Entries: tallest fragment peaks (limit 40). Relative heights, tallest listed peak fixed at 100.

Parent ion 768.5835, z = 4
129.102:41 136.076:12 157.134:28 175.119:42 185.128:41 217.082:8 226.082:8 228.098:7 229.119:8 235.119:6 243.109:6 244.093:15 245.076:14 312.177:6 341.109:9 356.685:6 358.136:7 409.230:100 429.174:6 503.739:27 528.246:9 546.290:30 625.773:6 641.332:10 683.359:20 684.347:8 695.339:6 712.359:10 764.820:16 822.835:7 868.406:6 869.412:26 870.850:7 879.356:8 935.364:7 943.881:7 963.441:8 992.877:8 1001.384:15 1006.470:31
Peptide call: LAVDQNASSAIDENDYDEDHGEHHPHR
Conf.: 99%
Modifications: none; Calculated mass: 3070.3037 Da; Error: +0.4 ppm; Backbone bonds with an ion: 14 of 26
Explained peaks:
ion	m/z
y3	409.230
y1	175.119
b2	185.128
y8	1006.470
y4	546.290
a2	157.134
y8++	503.739
y7	869.412
y12++	764.820
int(DQ)	244.093
y16++	1001.384
int(DE)	245.076
immonium Y	136.076
b6	641.332
b7	712.359
int(ID)	229.119
y14++	879.356
y16-NH3++	992.877
int(DE-CO)	217.082
y15++	943.881
int(DQN)	358.136
y15-NH3++	935.364
y14-NH3++	870.850
int(DQNA)	429.174
int(HP)	235.119
y2	312.177
y10++	625.773
b7-NH3	695.339
b9-H2O	868.406
int(QN)	243.109

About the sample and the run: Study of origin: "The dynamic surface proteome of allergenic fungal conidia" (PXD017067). Live conidia washed in ammonium bicarbonate, shaved with trypsin for 5 min, filtered and dried; secreted proteins purified by C4 SPE and digested. Nano-RSLC C18 reversed-phase, Q Exactive Plus/HF, positive mode, Top10 DDA with HCD. Protease for the digest: trypsin.